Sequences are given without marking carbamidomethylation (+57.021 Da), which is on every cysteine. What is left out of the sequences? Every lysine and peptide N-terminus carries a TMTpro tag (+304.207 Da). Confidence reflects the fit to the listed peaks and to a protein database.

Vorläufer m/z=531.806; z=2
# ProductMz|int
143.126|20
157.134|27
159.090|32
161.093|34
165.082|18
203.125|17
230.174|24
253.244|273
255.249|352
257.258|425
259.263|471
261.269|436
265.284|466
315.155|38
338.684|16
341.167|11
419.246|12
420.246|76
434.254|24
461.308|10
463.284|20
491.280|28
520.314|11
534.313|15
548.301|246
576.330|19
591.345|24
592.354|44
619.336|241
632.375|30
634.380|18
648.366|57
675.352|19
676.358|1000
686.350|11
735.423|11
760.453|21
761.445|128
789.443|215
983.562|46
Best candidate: DAGAGLLAA
Confidence in the match: firm
PTMs: only the fixed ones
Formula: C40[13C]7H80N10[15N]2O15
Bonds covered: 7 of 8
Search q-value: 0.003
Observed mass: 1061.597 Da
Cleavage: one end was not made by the enzyme
Residues whose order the peaks leave open: none
Peak identities:
  161.093 y2
  420.246 b1
  463.284 a2
  491.280 b2
  520.314 a3
  548.301 b3
  591.345 a4
  619.336 b4
  648.366 a5
  676.358 b5
  761.445 a6
  789.443 b6

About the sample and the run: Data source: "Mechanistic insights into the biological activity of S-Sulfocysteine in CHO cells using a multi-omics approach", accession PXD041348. The sample was prepared from Cricetulus griseus. Conditions of this sample: run type: fraction series; strain: CHO-K1 GS; material: cells; extract: tryptic peptides, high pH reversed-phase fraction; fraction: fraction 1. The proteins underwent trypsin digestion. Acquisition instrument: timsTOF Pro.